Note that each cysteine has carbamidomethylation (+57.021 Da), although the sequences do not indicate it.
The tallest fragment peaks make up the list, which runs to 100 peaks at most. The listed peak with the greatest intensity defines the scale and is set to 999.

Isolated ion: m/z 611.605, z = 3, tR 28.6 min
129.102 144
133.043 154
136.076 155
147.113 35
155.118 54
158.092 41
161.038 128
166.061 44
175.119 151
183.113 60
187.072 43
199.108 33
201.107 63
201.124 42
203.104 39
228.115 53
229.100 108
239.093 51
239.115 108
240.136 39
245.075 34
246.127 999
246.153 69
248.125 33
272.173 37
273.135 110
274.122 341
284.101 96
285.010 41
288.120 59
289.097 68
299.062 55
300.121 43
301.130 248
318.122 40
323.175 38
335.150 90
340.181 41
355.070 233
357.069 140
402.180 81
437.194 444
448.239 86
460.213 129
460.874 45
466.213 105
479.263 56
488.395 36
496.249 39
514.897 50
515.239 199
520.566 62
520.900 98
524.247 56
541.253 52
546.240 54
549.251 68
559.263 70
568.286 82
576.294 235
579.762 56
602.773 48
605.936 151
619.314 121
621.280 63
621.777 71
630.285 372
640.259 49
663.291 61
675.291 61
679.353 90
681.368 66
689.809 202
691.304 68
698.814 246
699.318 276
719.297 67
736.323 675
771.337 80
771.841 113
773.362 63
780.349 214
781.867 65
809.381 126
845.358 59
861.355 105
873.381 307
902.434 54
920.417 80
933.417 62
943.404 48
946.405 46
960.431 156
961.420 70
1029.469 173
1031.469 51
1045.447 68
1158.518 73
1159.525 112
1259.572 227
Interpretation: CLYHTEGVHCQLCR, 0.99
PTMs: only the fixed ones | Chemical formula: C75H117N25O23S3 | Residues whose order the peaks leave open: C1-L2
Annotation:
a1	133.043
immonium Y	136.076
y1-NH3	158.092
y1	175.119
int(EG)	187.072
int(HT)	239.115
a2	246.127
int(YH-CO)	273.135
b2	274.122
int(TEG)	288.120
int(CQ)	289.097
int(YH)	301.130
y2-NH3	318.122
y2	335.150
int(YHT)	402.180
y3	448.239
y11 3+	466.213
y8 2+	515.239
y12 3+	520.566
y12 3+ M+1	520.900
b9 2+	549.251
y4-NH3	559.263
y4	576.294
y9 2+	579.762
prec-NH3 3+	605.936
y10-H2O 2+	621.280
y10-NH3 2+	621.777
y10 2+	630.285
b5	675.291
y11-H2O 2+	689.809
y11 2+	698.814
y11 2+ M+1	699.318
y5-NH3	719.297
y5	736.323
y12-H2O 2+	771.337
y12-NH3 2+	771.841
y12 2+	780.349
b7	861.355
y6	873.381
b8	960.431
y8	1029.469
y9	1158.518
y10	1259.572

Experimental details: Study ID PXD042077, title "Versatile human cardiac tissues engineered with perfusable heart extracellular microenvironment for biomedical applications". The sample comes from Sus scrofa domesticus. Conditions of this sample: material: decellularized heart extracellular matrix hydrogel. Proteins were cut into peptides with trypsin. Acquired on Q Exactive HF with HCD.